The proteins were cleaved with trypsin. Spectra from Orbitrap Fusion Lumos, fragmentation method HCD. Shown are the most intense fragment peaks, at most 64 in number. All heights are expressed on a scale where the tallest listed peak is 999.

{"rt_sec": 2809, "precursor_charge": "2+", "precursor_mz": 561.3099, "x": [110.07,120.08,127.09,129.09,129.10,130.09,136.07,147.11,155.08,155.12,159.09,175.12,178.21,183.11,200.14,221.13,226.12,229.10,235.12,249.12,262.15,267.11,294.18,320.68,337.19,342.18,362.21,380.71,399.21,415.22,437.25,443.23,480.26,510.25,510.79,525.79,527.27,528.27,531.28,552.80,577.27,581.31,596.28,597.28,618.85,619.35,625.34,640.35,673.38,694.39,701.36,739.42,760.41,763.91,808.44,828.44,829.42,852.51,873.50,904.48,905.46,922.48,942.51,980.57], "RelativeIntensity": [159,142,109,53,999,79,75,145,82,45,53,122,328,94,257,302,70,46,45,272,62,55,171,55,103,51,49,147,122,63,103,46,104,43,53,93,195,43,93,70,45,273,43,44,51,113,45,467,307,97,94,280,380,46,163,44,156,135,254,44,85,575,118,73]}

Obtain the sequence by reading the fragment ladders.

For the precursor at m/z 561.3099 in charge state 2+, the neutral mass is 1120.605 Da.

For the y series, read from the C-terminus and start from water plus a proton (19.018):
y1 147.11: +128.09 = K
y2 294.18: +147.07 = F
y3 480.26: +186.08 = W
y4 581.31: +101.05 = T
y5 694.39: +113.08 = L/I
y6 808.44: +114.05 = N
y7 922.48: +114.04 = N
From the last y ion to the intact peptide (MH+): 199.13 = a gap that could be A + K

The b ions, taken from the N-terminus, build up from a proton (1.007):
b2 200.14: +199.13 = a gap that could be A + K
b? 828.44: +628.30 = a gap (residues unknown)
The gap from the last b ion to the whole peptide (MH+, less water) is 275.16, which corresponds to a gap that could be F + K

From these steps alone: [199.13 Da]NNLTWFK. L stands for leucine or isoleucine, which have the same mass.

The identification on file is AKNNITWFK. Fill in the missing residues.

The gap of 199.13 is AK, calculated 199.132.
The peptide's calculated mass is 1120.603 Da.

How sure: secure, 99%
Ions assigned: {"F immonium": 120.08, "y1-H2O": 129.10, "y1-NH3": 130.09, "y1": 147.11, "W immonium": 159.09, "b2-NH3": 183.11, "b2": 200.14, "b5-H2O²⁺": 262.15, "y2": 294.18, "NNI internal": 342.18, "NNIT internal": 443.23, "y3": 480.26, "y8²⁺": 525.79, "prec-NH3²⁺": 552.80, "y4": 581.31, "y5": 694.39, "y6": 808.44, "b7": 828.44, "y7-H2O": 904.48, "y7-NH3": 905.46, "y7": 922.48}